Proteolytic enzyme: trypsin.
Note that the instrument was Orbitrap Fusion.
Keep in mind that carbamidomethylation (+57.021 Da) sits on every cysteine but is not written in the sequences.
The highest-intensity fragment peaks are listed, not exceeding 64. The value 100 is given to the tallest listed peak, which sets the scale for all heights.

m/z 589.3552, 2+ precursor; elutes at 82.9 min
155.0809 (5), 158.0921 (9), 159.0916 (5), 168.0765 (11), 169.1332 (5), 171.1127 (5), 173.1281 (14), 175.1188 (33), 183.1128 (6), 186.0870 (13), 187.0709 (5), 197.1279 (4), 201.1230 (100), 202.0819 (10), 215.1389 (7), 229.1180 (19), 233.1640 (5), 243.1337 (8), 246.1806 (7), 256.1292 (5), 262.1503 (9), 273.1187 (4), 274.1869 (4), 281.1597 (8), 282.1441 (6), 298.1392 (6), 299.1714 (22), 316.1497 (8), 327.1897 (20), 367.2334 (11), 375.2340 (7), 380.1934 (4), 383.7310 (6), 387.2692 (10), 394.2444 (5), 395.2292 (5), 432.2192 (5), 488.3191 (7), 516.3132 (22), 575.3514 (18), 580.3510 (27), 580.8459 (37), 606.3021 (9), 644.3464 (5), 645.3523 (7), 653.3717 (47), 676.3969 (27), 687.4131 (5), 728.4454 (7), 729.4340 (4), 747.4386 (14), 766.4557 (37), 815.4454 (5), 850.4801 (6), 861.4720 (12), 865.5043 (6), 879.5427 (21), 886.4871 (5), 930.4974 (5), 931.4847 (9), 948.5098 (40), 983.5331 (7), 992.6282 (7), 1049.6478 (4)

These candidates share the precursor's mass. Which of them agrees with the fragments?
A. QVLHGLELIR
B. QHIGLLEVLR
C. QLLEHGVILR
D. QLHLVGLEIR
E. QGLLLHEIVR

Selected: E, QGLLLHEIVR.

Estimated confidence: 0.99
Explained peaks: 158.0921 is a2+, 168.0765 is b2-H2O+, 171.1127 is internal-GL, 175.1188 is y1+, 186.0870 is b2+, 215.1389 is internal-EI-CO, 243.1337 is internal-EI, 274.1869 is y2+, 281.1597 is b3-H2O+, 282.1441 is b3-NH3+, 299.1714 is b3+, 327.1897 is y5++, 380.1934 is internal-LHE, 383.7310 is y6++, 387.2692 is y3+, 394.2444 is b4-H2O+, 395.2292 is b4-NH3+, 516.3132 is y4+, 580.3510 is parent-H2O++, 580.8459 is parent-NH3++, 653.3717 is y5+, 766.4557 is y6+, 879.5427 is y7+, 992.6282 is y8+, 1049.6478 is y9+
Further peaks fit a co-eluting peptide: DISNATSLLSR, 2+, precursor 588.81. Ions: 229.1180 is b2+, 262.1503 is y2+, 316.1497 is b3+, 375.2340 is y3+, 488.3191 is y4+, 575.3514 is y5+, 676.3969 is y6+, 747.4386 is y7+, 861.4720 is y8+, 948.5098 is y9+